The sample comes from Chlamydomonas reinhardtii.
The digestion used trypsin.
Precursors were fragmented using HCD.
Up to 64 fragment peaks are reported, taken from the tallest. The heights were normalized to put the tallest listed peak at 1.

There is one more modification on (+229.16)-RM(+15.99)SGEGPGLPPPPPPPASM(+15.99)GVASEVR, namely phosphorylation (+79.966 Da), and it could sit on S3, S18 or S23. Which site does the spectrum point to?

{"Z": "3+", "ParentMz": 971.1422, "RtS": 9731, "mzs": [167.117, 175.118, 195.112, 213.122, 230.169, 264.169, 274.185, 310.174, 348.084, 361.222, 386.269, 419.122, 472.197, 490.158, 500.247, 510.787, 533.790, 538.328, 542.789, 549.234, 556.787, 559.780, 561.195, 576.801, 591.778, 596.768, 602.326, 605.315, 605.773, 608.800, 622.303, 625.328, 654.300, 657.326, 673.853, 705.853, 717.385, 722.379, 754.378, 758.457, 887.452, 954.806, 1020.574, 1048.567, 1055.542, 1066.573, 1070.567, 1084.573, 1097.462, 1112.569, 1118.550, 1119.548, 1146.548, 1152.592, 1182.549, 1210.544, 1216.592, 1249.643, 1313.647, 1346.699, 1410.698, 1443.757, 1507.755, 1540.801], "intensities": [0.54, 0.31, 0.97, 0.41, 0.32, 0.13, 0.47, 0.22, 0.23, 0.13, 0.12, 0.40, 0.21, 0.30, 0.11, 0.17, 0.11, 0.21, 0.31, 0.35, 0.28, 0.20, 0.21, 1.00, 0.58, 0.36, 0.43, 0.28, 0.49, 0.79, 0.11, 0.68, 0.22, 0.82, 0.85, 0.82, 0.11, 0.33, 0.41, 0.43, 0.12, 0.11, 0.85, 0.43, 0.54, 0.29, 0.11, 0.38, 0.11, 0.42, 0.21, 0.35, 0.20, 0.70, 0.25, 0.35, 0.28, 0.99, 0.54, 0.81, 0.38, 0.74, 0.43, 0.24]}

Site = S3; peptide = (+229.16)-RM(+15.99)S(+79.97)GEGPGLPPPPPPPASM(+15.99)GVASEVR. Localization to S3 is in line with y12^2 at 608.800, y13^2 at 657.326 and y14^2 at 705.853; localization to S18 is not. The ions y12^2 at 608.800, y13^2 at 657.326 and y14^2 at 705.853 fit S3 and not S23.

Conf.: 0.99
Assignments: 175.118 -> y1, 274.185 -> y2, 717.385 -> y7, 1119.548 -> y11, 1216.592 -> y12, 608.800 -> y12^2, 1313.647 -> y13, 657.326 -> y13^2, 1410.698 -> y14, 705.853 -> y14^2, 1507.755 -> y15, 754.378 -> y15^2, 386.269 -> b1, 472.197 -> b6^2, 1097.462 -> b8, 549.234 -> b8^2, 1210.544 -> b9, 605.773 -> b9^2, 654.300 -> b10^2, 887.452 -> y9-CH4SO, 1055.542 -> y11-CH4SO, 1152.592 -> y12-CH4SO, 576.801 -> y12-CH4SO^2, 1249.643 -> y13-CH4SO, 625.328 -> y13-CH4SO^2, 1346.699 -> y14-CH4SO, 673.853 -> y14-CH4SO^2, 1443.757 -> y15-CH4SO, 722.379 -> y15-CH4SO^2, 1540.801 -> y16-CH4SO, 602.326 -> b3-H3PO4, 500.247 -> b8-H3PO4^2, 1112.569 -> b9-H3PO4, 1146.548 -> b9-CH4SO, 556.787 -> b9-H3PO4^2, 596.768 -> b9-H2O^2, 605.315 -> b10-H3PO4^2, 1182.549 -> a9, 230.169 -> cleaved tag